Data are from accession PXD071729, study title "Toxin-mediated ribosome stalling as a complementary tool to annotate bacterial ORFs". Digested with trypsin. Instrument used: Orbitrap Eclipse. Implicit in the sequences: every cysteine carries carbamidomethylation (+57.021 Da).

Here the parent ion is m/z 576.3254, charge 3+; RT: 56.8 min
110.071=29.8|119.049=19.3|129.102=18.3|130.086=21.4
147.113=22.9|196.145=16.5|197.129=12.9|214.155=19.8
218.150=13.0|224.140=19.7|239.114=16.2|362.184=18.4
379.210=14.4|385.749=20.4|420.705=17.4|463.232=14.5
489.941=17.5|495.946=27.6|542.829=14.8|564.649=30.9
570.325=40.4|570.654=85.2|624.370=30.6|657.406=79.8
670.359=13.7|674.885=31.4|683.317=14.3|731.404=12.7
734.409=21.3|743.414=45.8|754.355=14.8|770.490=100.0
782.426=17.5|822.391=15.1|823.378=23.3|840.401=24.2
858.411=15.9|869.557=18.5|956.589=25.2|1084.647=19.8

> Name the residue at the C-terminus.
It is lysine (K).

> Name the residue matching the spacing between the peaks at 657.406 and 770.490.
The distance between the peaks is 113.084, which fits the residue mass of leucine or isoleucine (L/I), 113.084.

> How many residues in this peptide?
16 residues in total.

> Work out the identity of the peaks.
110.071 (H immonium); 129.102 (y1-H2O); 130.086 (y1-NH3); 147.113 (y1); 197.129 (int. PV); 214.155 (a2); 218.150 (y2); 224.140 (b2-H2O); 239.114 (int. HT); 362.184 (b3-NH3); 379.210 (b3); 385.749 (y7 2+); 420.705 (b8-H2O 2+); 463.232 (b4-NH3); 495.946 (y14 3+); 542.829 (y11 2+); 570.325 (precursor-H2O 3+); 570.654 (precursor-NH3 3+); 657.406 (y6); 674.885 (y13 2+); 683.317 (b6-NH3); 734.409 (y14-H2O 2+); 743.414 (y14 2+); 754.355 (b7-NH3); 770.490 (y7); 782.426 (b15-NH3 2+); 840.401 (b8-H2O); 858.411 (b8); 869.557 (y8); 956.589 (y9); 1084.647 (y11)

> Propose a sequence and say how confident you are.
#1 QLHTYGASVLSRPVAK: confident